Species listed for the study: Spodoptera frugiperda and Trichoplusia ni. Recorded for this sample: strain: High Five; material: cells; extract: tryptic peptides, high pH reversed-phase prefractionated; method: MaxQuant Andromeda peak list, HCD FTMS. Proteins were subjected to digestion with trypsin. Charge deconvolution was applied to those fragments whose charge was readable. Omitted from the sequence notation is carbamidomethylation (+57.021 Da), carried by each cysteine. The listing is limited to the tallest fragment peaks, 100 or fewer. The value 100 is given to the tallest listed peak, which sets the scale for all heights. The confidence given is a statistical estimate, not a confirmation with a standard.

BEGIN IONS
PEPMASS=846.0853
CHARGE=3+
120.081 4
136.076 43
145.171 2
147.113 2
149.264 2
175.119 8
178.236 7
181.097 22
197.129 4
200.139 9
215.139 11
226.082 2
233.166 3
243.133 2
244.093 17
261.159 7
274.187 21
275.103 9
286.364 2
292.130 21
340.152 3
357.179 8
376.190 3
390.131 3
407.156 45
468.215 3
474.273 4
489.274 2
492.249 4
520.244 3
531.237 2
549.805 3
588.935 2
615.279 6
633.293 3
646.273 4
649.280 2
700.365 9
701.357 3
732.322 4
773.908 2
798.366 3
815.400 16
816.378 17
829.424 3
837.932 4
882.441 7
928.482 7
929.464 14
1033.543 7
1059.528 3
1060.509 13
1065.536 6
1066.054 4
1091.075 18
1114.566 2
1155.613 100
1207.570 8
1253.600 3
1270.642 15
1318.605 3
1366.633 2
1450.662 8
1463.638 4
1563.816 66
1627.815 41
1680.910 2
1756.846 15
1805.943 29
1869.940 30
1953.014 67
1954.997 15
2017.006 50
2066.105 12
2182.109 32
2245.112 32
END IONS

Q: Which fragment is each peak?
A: 175.119 y1; 274.187 y2; 474.273 y4; 700.365 y6; 549.805 y9++; 1155.613 y10; 1270.642 y11; 1627.815 y14; 1756.846 y15; 1869.940 y16; 2017.006 y17; 2245.112 y19; 292.130 b2; 407.156 b3; 520.244 b4; 1253.600 y11-NH3; 1563.816 y14-CH4SO; 1805.943 y16-CH4SO; 1953.014 y17-CH4SO; 2066.105 y18-CH4SO; 275.103 b2-NH3; 390.131 b3-NH3; 492.249 a4; 215.139 internal LE-CO; 233.166 internal IF-CO; 243.133 internal LE; 244.093 internal QD; 261.159 internal IF; 357.179 internal QDI; 376.190 internal DIF; 489.274 internal DIFL; 120.081 Imm-F; 136.076 Imm-Y

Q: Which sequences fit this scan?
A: {"YQDIFLEPM[+15.9949]LN[+0.9840]GLREPEAEVR": "good", "YQDIFLEP[+15.9949]MLN[+0.9840]GLREPEAEVR": "speculative"}
Positional isomers that this scan does not fully resolve.

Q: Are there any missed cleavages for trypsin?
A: Yes: after R14 (1 in all).

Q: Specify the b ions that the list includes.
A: b2, b3 and b4.

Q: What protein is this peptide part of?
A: LOW QUALITY PROTEIN: importin-5-like (LOC113492859, A0A7E5VDK5, Trichoplusia ni), residues 912 to 932 (not unique: other genes encoding it, 1).

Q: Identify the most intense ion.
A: m/z 1155.613 = y10; the last 10 residues (GLREPEAEVR), charge 1+.